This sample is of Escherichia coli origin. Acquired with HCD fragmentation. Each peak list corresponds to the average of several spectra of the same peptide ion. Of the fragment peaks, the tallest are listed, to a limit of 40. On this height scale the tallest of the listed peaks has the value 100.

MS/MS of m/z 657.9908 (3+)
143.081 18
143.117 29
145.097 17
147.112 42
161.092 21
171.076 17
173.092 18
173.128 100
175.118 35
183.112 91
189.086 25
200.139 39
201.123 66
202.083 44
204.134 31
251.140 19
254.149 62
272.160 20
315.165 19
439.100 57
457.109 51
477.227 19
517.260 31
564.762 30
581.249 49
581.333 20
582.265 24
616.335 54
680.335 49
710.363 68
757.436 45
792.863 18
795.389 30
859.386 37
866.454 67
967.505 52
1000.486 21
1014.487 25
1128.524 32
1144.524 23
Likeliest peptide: VTAVEAKEDGIY(+15.99)VTME(+15.99)GK
Certainty: 0.99
PTMs: oxidation on Y12 and oxidation on E16
Molecular formula: C84H138N20O32S
Backbone bonds with an ion: 7 of 17
Protein match: Dihydrolipoyl dehydrogenase (lpdA, P0A9P0)
Residues: 238-255
Taxon: Escherichia coli
Order not fixed by the main ion series: V1-T2, V4-E8, D9-G10, Y12-E16
Fragment ions: 147.112: y1; 204.134: y2; 859.386: y7; 1144.524: y10; 201.123: b2; 272.160: b3; 1000.486: b10; 792.863: y14-NH3^2+; 183.112: b2-H2O; 254.149: b3-H2O; 173.128: a2; 145.097: internal-TA-CO; 173.092: internal-TA; 200.139: internal-AK